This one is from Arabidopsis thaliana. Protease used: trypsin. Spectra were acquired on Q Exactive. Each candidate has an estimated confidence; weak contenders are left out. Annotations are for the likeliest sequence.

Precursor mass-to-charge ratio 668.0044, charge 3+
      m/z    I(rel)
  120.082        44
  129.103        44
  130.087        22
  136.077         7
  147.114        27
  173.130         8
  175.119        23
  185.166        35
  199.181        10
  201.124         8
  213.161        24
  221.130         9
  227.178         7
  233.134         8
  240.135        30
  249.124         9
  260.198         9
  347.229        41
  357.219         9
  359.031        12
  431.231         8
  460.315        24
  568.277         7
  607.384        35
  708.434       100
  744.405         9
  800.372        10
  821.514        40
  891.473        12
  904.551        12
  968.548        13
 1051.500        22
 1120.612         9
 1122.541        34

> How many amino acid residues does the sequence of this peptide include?
The peptide has 17 residues.

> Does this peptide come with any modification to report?
Modified: yes (oxidation on M10).

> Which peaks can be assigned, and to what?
{"147.114": "y1", "260.198": "y2", "347.229": "y3", "460.315": "y4", "607.384": "y5", "708.434": "y6", "821.514": "y7", "968.548": "y8", "357.219": "b3", "129.103": "y1-H2O", "130.087": "y1-NH3", "904.551": "y8-CH4SO", "240.135": "b2-H2O", "568.277": "b5-H2O", "800.372": "b7-H2O", "173.130": "int LS-CO", "201.124": "int LS", "221.130": "int TF-CO", "249.124": "int TF", "120.082": "immonium F"}

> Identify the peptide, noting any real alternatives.
EKVNDMTSEM[Oxidation]ITFLSIK
Reliability: highly likely
Next best: EKVNDM[Oxidation]TSEMITFLSIK [less likely]
Positional isomers that this scan does not fully resolve.

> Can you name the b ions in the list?
b3.